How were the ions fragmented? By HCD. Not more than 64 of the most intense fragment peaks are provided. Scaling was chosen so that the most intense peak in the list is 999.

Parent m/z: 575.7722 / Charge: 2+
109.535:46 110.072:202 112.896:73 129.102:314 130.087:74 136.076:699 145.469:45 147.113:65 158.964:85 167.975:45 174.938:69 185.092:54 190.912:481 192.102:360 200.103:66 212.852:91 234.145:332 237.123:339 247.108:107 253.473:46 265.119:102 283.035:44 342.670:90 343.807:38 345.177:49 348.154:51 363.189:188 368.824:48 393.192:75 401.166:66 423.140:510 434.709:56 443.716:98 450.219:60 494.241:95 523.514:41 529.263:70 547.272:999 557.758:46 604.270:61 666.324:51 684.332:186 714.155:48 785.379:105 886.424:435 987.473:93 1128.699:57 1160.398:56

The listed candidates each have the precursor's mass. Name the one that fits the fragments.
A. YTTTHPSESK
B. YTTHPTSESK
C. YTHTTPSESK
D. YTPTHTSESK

A. b and y ions matched: 15 for A, 11 for B, 11 for C and 9 for D.

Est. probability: 0.99
Identified fragments: y1 (147.113), y2 (234.145), y3 (363.189), y4 (450.219), y5 (547.272), y6 (684.332), y6++ (342.670), y7 (785.379), y7++ (393.192), y8 (886.424), y8++ (443.716), y9 (987.473), y9++ (494.241), b2 (265.119), b5 (604.270), y1-H2O (129.102), y1-NH3 (130.087), y3-H2O (345.177), y5-H2O (529.263), y6-H2O (666.324), y8-H2O++ (434.709), b2-H2O (247.108), b3-H2O (348.154), a2 (237.123), internal-PS (185.092), internal-PSES (401.166), Imm-H (110.072), Imm-Y (136.076)